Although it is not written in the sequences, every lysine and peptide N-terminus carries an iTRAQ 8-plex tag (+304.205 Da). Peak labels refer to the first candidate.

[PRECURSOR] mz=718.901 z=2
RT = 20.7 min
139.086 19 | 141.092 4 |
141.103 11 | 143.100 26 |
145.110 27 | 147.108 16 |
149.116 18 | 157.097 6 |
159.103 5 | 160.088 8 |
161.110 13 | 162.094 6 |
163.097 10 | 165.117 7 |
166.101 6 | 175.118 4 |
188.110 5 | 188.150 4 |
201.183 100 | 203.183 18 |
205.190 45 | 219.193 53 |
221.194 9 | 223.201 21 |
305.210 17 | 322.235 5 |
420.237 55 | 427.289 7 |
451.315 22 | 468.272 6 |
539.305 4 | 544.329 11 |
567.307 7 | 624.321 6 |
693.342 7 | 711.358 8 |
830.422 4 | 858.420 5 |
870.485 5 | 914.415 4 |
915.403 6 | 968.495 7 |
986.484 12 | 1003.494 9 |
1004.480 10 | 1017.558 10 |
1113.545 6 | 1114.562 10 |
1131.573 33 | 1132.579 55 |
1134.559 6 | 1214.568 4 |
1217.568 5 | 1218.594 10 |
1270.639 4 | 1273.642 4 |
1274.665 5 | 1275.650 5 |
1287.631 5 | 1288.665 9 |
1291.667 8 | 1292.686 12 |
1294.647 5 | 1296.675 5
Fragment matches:
y1 +K	451.315
y5	870.485
y6 +F	1017.558
b1 +D	420.237
b2 +F	567.307
b3 +G	624.321
b4 +S	711.358
b5 +F	858.420
b6 +Q	986.484
b4-H2O	693.342
a2	539.305
tag ion	305.210
Proposed peptides:
#1 DFGSFQK 99%
Modified residues: only the fixed ones | Elemental formula: C52[13C]14H101N15[15N]2O18 | Monoisotopic mass: 1435.7921 Da | Matched intensity: 18% | Observed mass: 1435.787 Da | Order not shown by the fragments: none

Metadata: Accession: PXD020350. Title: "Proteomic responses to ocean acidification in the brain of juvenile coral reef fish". Organism of origin: Acanthochromis polyacanthus. Experimental condition: material: whole brain; time: juvenile, 5 weeks old; extract: protein, tryptic peptides, SCX fractionated; mixed channels: control and elevated CO2 (short-term, long-term, inter-generational) for sensitive and tolerant parental phenotypes. enzyme=trypsin. Note that the instrument was Q Exactive HF.